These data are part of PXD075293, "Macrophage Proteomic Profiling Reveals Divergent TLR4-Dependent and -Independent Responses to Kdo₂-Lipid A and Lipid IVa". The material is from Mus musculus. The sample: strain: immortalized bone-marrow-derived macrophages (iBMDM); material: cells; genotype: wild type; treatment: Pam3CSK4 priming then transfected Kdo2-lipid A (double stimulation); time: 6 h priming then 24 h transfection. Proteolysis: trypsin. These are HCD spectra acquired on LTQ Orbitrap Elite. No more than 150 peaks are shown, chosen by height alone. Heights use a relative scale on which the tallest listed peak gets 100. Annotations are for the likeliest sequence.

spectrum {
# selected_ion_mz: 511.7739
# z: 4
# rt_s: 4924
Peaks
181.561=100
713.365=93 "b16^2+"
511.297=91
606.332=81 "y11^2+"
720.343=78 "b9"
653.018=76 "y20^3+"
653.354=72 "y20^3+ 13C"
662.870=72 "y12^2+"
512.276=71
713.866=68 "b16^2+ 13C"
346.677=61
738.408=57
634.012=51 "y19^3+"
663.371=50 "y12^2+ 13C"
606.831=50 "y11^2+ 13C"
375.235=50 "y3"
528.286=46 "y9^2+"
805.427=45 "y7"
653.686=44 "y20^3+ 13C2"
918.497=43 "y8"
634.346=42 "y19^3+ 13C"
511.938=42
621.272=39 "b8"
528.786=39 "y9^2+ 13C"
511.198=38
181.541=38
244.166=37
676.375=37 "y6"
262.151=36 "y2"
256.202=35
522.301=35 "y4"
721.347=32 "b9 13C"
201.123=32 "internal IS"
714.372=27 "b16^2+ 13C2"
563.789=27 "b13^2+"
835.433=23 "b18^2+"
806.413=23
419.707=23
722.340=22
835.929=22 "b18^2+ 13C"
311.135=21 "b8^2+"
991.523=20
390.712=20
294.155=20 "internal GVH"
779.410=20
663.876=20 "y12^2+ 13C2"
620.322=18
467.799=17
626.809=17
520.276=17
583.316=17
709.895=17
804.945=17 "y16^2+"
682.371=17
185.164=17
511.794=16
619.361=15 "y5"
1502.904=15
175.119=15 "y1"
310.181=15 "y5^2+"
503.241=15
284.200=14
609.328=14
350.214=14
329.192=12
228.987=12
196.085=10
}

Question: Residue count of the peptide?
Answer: 21 residues in total.

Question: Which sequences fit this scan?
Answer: SGGPHGAGVLGVHLEGPFISR [firm, 99%]

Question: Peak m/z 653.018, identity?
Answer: The peak at m/z 653.018 is y20^3+: the last 20 residues (GGPHGAGVLGVHLEGPFISR), charge 3+.

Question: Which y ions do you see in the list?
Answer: y1, y2, y3, y4, y5, y6, y7, y8, y9, y11, y12, y16, y19 and y20.

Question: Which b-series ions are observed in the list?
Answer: b8, b9, b13, b16 and b18.

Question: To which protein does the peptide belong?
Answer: N-acetylglucosamine-6-phosphate deacetylase (Amdhd2, Q8JZV7), residues 129 to 149.